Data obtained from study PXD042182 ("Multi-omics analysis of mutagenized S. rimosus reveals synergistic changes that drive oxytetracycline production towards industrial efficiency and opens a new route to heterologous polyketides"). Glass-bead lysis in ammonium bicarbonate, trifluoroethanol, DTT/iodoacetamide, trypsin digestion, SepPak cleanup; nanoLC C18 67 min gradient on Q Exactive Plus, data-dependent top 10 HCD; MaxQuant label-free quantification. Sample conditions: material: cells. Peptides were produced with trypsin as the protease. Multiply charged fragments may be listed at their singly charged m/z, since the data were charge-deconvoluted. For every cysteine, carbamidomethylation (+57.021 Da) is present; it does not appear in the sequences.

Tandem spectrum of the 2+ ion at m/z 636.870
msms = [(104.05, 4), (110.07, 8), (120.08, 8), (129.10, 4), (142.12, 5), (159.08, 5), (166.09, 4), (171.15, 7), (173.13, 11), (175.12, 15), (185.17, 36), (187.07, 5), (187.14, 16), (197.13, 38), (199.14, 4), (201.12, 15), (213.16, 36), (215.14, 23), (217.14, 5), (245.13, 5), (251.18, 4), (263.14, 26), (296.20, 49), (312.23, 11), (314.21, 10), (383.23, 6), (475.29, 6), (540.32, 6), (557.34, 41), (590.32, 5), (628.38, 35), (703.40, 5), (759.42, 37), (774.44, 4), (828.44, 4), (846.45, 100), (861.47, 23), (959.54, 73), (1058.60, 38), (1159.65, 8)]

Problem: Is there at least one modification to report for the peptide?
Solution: None.

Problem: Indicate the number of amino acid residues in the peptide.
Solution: The peptide has 12 residues.

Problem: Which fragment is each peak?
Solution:
y8 846.45
y9 959.54
b3-H2O 296.20
y5 557.34
b2-H2O 197.13
y10 1058.60
y7 759.42
VL internal 213.16
VL-CO internal 185.17
y6 628.38
b2 215.14
a2 187.14
TV internal 201.12
y1 175.12
TV-CO internal 173.13
b3 314.21
y11 1159.65
APTI internal 383.23
y5-NH3 540.32
y8-H2O 828.44
imm. M 104.05

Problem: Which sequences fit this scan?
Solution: ITVLSMAPTIAR
How sure: confident

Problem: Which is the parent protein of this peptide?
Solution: Ribose-phosphate pyrophosphokinase (prs, A0ABY3Z6E0), residues 295 to 306.